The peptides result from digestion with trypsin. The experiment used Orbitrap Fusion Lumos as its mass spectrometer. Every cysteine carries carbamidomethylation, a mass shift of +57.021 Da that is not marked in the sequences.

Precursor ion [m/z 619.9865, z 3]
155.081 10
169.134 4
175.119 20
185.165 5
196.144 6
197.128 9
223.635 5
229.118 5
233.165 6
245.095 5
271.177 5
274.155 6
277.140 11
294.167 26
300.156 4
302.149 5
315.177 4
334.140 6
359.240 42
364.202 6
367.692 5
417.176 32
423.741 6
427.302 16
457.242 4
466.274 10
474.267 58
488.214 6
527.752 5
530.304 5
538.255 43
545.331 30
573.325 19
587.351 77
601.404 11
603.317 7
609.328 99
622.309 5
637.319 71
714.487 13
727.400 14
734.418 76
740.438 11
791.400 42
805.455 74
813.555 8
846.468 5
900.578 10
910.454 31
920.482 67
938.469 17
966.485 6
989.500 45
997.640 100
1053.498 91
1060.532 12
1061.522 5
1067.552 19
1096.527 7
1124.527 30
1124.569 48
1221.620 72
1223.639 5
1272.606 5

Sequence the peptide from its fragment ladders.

Precursor at m/z 619.9865 and 3+, hence neutral mass 1856.938 Da.

y ladder from the C-terminus, baseline water + proton = 19.018:
y1 175.119: +156.101 = R
y3 359.240: +184.121 = perhaps A + L/I (order unknown)
y4 474.267: +115.027 = D
y5 587.351: +113.084 = L/I
y6 734.418: +147.067 = F
y7 805.455: +71.037 = A
y8 920.482: +115.027 = D
y9 1067.552: +147.070 = F
y10 1124.569: +57.017 = G
y11 1221.620: +97.051 = P
Whole peptide (MH+) minus the last y ion: 636.32 = an open gap

The b-ion series, read from the N-terminus, with a start of 1.007 (one proton):
b2 294.167: +293.160 = perhaps H + R (order unknown)
b4 538.255: +244.088 = perhaps D + E, or M(+15.99) + P (order unknown)
b5 637.319: +99.064 = V
b7 791.400: +154.081 = perhaps G + P (order unknown)
b8 938.469: +147.069 = F
b9 1053.498: +115.029 = D
b10 1124.527: +71.029 = A

Combined: [293.160][244.088]VPGFDAFLD[184.121]R. These steps give only the mass of each gap. L = Leu or Ile.

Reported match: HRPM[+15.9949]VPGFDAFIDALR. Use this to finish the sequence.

HR weighs 293.160, for the gap of 293.160.
PM[+15.9949] weighs 244.088, for the gap of 244.088.
AL weighs 184.121, for the gap of 184.121.
Whole peptide: calculated 1856.936 Da, measured 1856.938.

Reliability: very high
Matched peaks: 175.119 = y1 | 359.240 = y3 | 474.267 = y4 | 587.351 = y5 | 734.418 = y6 | 805.455 = y7 | 920.482 = y8 | 1067.552 = y9 | 1124.569 = y10 | 1221.620 = y11 | 294.167 = b2 | 538.255 = b4 | 637.319 = b5 | 367.692 = b6++ | 791.400 = b7 | 938.469 = b8 | 1053.498 = b9 | 1124.527 = b10 | 271.177 = y2-NH3 | 457.242 = y4-NH3 | 277.140 = b2-NH3 | 573.325 = b5-CH4SO | 727.400 = b7-CH4SO | 989.500 = b9-CH4SO | 1060.532 = b10-CH4SO | 609.328 = a5 | 155.081 = int PG | 169.134 = int VP-CO | 197.128 = int VP | 229.118 = int ID | 245.095 = int PM[+15.9949] | 300.156 = int IDA | 302.149 = int PGF | 334.140 = int FDA | 417.176 = int PGFD | 488.214 = int PGFDA
Probable second peptide in the scan: QLPSVISLLIR (2+), giving 601.404 = y5 | 714.487 = y6 | 813.555 = y7 | 997.640 = y9